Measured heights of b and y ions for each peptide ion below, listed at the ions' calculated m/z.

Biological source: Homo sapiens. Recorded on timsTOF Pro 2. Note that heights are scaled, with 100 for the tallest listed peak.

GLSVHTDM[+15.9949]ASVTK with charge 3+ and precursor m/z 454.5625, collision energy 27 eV
248.16 : 50 [y_2] / 503.24 : 75 [y_9(2+)] / 596.29 : 65 [y_11(2+)]
652.33 : 57 [y_6] / 767.36 : 41 [y_7] / 857.38 : 31 [b_8]
868.41 : 100 [y_8]

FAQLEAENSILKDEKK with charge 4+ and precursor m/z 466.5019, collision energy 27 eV
347.17 : 100 [b_3] / 404.25 : 49 [y_3] / 460.26 : 37 [b_4]
480.79 : 19 [y_8(2+)] / 537.81 : 48 [y_9(2+)] / 589.30 : 39 [b_5]
602.33 : 58 [y_10(2+)] / 637.85 : 100 [y_11(2+)] / 647.37 : 36 [y_5]
760.46 : 76 [y_6] / 873.54 : 44 [y_7] / 1074.62 : 51 [y_9]

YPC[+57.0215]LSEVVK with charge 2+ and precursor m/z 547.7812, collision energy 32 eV
421.15 : 64 [b_3] / 474.29 : 100 [y_4] / 561.32 : 48 [y_5]
674.41 : 80 [y_6] / 750.31 : 38 [b_6] / 834.44 : 52 [y_7]
849.38 : 31 [b_7] / 931.49 : 49 [y_8]

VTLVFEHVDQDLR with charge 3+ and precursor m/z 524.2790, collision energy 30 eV
288.20 : 44 [y_2] / 314.21 : 72 [b_3] / 441.73 : 50 [y_7(2+)]
531.29 : 41 [y_4] / 579.78 : 50 [y_9(2+)] / 629.31 : 54 [y_10(2+)]
646.32 : 57 [y_5] / 685.86 : 100 [y_11(2+)] / 736.38 : 50 [y_12(2+)]
745.38 : 46 [y_6] / 826.45 : 48 [b_7] / 882.44 : 19 [y_7]
1011.49 : 25 [y_8] / 1158.55 : 29 [y_9]